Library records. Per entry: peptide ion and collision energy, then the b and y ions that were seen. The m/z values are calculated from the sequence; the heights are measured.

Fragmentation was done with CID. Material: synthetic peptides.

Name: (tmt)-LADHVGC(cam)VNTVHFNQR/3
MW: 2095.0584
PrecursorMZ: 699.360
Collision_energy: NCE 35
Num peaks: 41
303.18 3 y2+
333.69 20 b4++
343.25 5 b1+
351.18 9 y5++
383.23 9 b5++
400.71 5 y6++
411.74 18 b6++
414.29 3 b2+
417.22 11 y3+
451.24 4 y7++
491.75 23 b7++
508.26 7 y8++
529.32 42 b3+
541.29 9 b8++
557.79 2 y9++
564.29 31 y4+
598.31 35 b9++
637.81 12 y10++
648.83 17 b10++
666.38 100 b4+
701.35 3 y5+
715.85 9 y12++
765.45 17 b5+
766.90 19 b12++
784.38 28 y13++
800.42 21 y6+
822.47 5 b6+
840.43 13 b13++
841.89 5 y14++
877.41 14 y15++
897.45 8 b14++
901.46 18 y7+
961.48 21 b15++
982.50 6 b7+
1015.51 25 y8+
1081.57 5 b8+
1114.58 8 y9+
1195.61 2 b9+
1274.61 3 y10+
1331.63 10 y11+
1395.73 2 b11+

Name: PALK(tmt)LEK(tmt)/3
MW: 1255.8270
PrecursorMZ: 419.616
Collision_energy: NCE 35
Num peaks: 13
169.10 14 b2+
253.16 2 y2++
282.18 7 b3+
309.70 2 y3++
320.22 91 b4++
376.28 100 y1+
441.29 18 b6++
488.33 52 y4++
505.32 48 y2+
544.88 45 y5++
580.39 30 y6++
618.40 27 y3+
639.44 4 b4+

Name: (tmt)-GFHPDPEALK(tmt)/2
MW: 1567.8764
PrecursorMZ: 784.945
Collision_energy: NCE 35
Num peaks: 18
287.19 7 b1+
376.28 29 y1+
434.26 31 b2+
489.36 15 y2+
505.25 1 b7++
560.40 45 y3+
568.32 3 y8++
571.32 100 b3+
668.37 4 b4+
689.44 4 y4+
786.49 10 y5+
901.52 4 y6+
998.57 67 y7+
1009.49 12 b7+
1080.53 4 b8+
1135.63 9 y8+
1193.62 8 b9+
1282.70 1 y9+

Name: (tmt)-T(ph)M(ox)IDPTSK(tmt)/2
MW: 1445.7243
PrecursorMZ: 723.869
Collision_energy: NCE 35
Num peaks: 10
376.28 4 y1+
411.18 9 b1+
463.31 3 y2+
558.22 2 b2+
661.41 100 y4+
671.30 10 b3+
776.44 10 y5+
786.33 55 b4+
889.52 6 y6+
1036.55 13 y7+

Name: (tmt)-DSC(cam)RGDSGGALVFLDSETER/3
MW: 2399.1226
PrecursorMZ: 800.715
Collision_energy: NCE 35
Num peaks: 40
304.16 1 y2+
345.20 8 b1+
374.68 4 b4++
403.19 7 b5++
405.21 7 y3+
432.23 3 b2+
460.71 35 b6++
504.22 4 b7++
534.25 3 y4+
561.25 5 b9++
592.26 1 b3+
596.76 23 b10++
621.28 65 y5+
640.33 1 y11++
653.31 46 b11++
668.84 3 y12++
702.84 35 b12++
736.31 18 y6+
748.36 4 b4+
776.37 24 b13++
832.92 9 b14++
849.39 15 y7+
890.43 100 b15++
904.94 1 y17++
920.41 4 b6+
933.95 4 b16++
984.96 5 y18++
996.46 32 y8+
998.47 14 b17++
1028.47 22 y19++
1048.99 1 b18++
1095.53 14 y9+
1113.51 23 b19++
1121.48 16 b9+
1192.52 3 b10+
1208.62 3 y10+
1279.65 1 y11+
1305.61 3 b11+
1404.67 3 b12+
1480.73 8 y14+

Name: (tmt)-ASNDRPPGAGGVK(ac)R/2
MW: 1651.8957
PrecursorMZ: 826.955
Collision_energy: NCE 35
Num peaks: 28
301.21 3 b1+
345.22 1 y2+
388.24 3 b2+
440.75 3 y9++
484.26 2 b7++
501.31 3 y4+
502.28 6 b3+
518.80 58 y10++
558.34 3 y5+
576.32 2 y11++
605.31 1 b11++
617.31 100 b4+
629.37 3 y6+
633.34 2 y12++
654.85 6 b12++
676.86 3 y13++
686.39 4 y7+
739.90 15 b13++
773.41 37 b5+
783.45 18 y8+
880.50 74 y9+
1024.54 1 b8+
1036.60 43 y10+
1095.57 3 b9+
1151.63 2 y11+
1152.60 3 b10+
1308.69 3 b12+
1478.79 10 b13+

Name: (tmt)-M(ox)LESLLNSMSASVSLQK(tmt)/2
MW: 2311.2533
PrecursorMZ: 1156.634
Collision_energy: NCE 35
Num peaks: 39
376.28 35 y1+
377.21 8 b1+
490.29 5 b2+
504.33 29 y2+
590.33 3 y9++
617.42 20 y3+
619.33 16 b3+
633.85 4 y10++
690.87 25 y11++
704.45 100 y4+
706.36 9 b4+
747.41 4 y12++
803.52 73 y5+
819.45 21 b5+
847.47 5 y14++
890.55 72 y6+
911.99 12 y15++
932.53 29 b6+
961.59 31 y7+
968.53 7 y16++
1046.58 24 b7+
1048.62 77 y8+
1133.61 56 b8+
1179.66 15 y9+
1264.65 17 b9+
1266.69 36 y10+
1351.68 13 b10+
1380.74 43 y11+
1422.72 25 b11+
1493.82 32 y12+
1509.75 39 b12+
1606.90 9 y13+
1608.82 20 b13+
1693.94 25 y14+
1695.85 15 b14+
1808.93 5 b15+
1822.98 5 y15+
1936.06 13 y16+
1936.99 27 b16+

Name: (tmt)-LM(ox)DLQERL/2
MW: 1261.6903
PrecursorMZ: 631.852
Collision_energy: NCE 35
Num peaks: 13
288.20 10 y2+
343.25 7 b1+
417.25 2 y3+
490.29 3 b2+
545.30 10 y4+
566.31 15 b7++
605.32 58 b3+
658.39 100 y5+
718.40 7 b4+
773.42 4 y6+
846.46 8 b5+
920.45 5 y7+
975.50 10 b6+

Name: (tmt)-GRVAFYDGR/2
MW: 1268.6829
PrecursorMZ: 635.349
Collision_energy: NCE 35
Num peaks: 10
232.14 48 y2+
443.29 2 b2+
519.78 14 b7++
548.29 7 b8++
613.40 7 b4+
728.34 2 y6+
827.40 4 y7+
923.53 2 b6+
1038.56 100 b7+
1095.58 4 b8+

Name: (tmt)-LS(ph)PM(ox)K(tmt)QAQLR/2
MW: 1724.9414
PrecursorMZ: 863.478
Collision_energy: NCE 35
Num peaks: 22
288.20 3 y2+
343.25 10 b1+
416.26 15 y3+
487.30 13 y4+
510.25 20 b2+
560.33 2 y7++
608.86 20 y8++
615.36 19 y5+
655.85 3 b7++
692.35 9 y9++
719.88 3 b8++
754.34 9 b4+
776.42 13 b9++
972.62 12 y6+
1111.60 7 b5+
1119.65 1 y7+
1216.70 100 y8+
1239.66 6 b6+
1310.69 3 b7+
1383.70 4 y9+
1438.75 6 b8+
1551.84 9 b9+